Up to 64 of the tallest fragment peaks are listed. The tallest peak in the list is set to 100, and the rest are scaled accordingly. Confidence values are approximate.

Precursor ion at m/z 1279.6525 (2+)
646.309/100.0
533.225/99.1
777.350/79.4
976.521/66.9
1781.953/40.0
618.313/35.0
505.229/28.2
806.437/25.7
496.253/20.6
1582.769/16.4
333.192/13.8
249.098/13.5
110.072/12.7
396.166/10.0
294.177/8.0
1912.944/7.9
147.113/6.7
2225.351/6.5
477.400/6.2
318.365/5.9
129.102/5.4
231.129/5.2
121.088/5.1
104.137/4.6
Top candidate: [Gln->pyro-Glu]-QHFHIMPPVGLLNDPNGVIYWK
Estimated confidence: 90%
Other possibilities: none
Modifications: cyclisation to pyroglutamate on the N-terminus
Molecular formula: C122H176N30O29S
Theoretical neutral mass: 2557.2940 Da
Share of listed intensity explained: 88%
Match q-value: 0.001
Organism: Bacillus subtilis
Measured neutral mass: 2557.290 Da
Residues whose order the peaks leave open: Q1-H2, P7-D14, P15-I19
Peaks accounted for: [(110.072, "Imm-H"), (129.102, "y1-H2O"), (147.113, "y1"), (249.098, "b2"), (333.192, "y2"), (396.166, "b3"), (496.253, "y3"), (505.229, "a4"), (533.225, "b4"), (618.313, "a5"), (646.309, "b5"), (777.350, "b6"), (976.521, "y8"), (1582.769, "b14"), (1781.953, "y16")]

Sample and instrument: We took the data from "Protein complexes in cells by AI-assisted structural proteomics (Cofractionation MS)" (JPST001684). Sample source (organism): Bacillus subtilis subsp. subtilis str. 168. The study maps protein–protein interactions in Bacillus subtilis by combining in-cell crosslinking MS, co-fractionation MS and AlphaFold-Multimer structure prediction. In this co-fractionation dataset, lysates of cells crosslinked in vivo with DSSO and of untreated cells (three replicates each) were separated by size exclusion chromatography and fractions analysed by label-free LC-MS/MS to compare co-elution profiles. Sample details: strain: 168. Proteins were subjected to digestion with trypsin. Instrument: Q Exactive.